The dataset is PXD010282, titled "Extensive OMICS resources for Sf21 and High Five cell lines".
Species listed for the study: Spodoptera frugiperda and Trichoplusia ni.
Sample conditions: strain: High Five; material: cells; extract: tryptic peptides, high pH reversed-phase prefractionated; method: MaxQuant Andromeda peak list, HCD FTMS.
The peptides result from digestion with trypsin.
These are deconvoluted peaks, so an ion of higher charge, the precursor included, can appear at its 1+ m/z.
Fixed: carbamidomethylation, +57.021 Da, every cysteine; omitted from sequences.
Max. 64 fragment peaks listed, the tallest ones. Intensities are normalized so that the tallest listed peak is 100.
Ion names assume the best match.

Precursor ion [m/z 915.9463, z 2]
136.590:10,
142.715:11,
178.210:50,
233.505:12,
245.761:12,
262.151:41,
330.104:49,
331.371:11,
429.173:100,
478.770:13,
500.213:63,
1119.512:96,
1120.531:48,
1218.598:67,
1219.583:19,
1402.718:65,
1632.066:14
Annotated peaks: y2 = 262.15, b3 = 330.10, b4 = 429.17, b5 = 500.21, y11 = 1218.60, y13 = 1402.72
Assignment: [Carbamyl]-GDNVAIVGQIDESIDSR
Confidence: very low
Measured neutral mass: 1829.878 Da